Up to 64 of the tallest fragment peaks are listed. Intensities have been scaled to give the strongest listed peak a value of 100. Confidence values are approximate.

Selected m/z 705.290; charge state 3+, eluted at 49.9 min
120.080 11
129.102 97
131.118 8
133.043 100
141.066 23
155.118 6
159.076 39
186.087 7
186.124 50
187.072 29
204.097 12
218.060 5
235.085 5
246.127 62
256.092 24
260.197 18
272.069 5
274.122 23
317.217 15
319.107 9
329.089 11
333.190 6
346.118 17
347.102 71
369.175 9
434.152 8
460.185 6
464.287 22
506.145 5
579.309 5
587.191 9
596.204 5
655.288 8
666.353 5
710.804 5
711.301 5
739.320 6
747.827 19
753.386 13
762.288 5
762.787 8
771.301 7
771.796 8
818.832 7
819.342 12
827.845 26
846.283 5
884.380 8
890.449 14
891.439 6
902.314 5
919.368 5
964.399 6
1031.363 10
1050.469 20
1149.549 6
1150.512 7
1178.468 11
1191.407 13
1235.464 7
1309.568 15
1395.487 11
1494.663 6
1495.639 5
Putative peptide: GEC[+57.0215]LC[+57.0215]GQC[+57.0215]VC[+57.0215]HSSDFGKI
Match confidence: almost certain
PTMs: carbamidomethylation on C3, carbamidomethylation on C5, carbamidomethylation on C8 and carbamidomethylation on C10 | Theoretical neutral mass: 2112.8486 Da | Matched intensity: 68% | Bonds covered: 14 of 17 | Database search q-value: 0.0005 | Protein match: Integrin beta-3 (ITGB3, P05106) | Position in protein: 525-542 | Taxon: Homo sapiens | Peptide ends: one end was not made by the enzyme | Residues whose order the peaks leave open: G1-E2, G6-Q7, K17-I18
What each peak is: 120.080 (immonium F), 133.043 (immonium C(cam)), 159.076 (a2), 186.087 (int(GQ)), 186.124 (int(GK)), 187.072 (b2), 218.060 (int(C[+57.0215]G)), 246.127 (int(C[+57.0215]L-CO)), 260.197 (y2), 274.122 (int(C[+57.0215]L)), 317.217 (y3), 319.107 (a3), 329.089 (b3-H2O), 333.190 (int(FGK)), 346.118 (int(C[+57.0215]GQ)), 347.102 (b3), 434.152 (int(C[+57.0215]LC[+57.0215])), 460.185 (b4), 464.287 (y4), 579.309 (y5), 655.288 (y11++), 666.353 (y6), 710.804 (y12-NH3++), 711.301 (y12-NH3++ isotope), 739.320 (y13-NH3++), 747.827 (y13++), 753.386 (y7), 818.832 (y14-H2O++), 819.342 (y14-NH3++), 827.845 (y14++), 884.380 (y15++), 890.449 (y8), 964.399 (y16++), 1050.469 (y9), 1149.549 (y10), 1309.568 (y11), 1494.663 (y13)

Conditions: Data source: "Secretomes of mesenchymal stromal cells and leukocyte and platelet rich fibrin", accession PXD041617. Taxon: Homo sapiens. Experimental condition: material: L-PRF conditioned medium; extract: conditioned medium, 3 kDa ultrafiltration. The proteins underwent trypsin digestion. The mass spectrometer used was LTQ Orbitrap Elite, with HCD as the fragmentation method.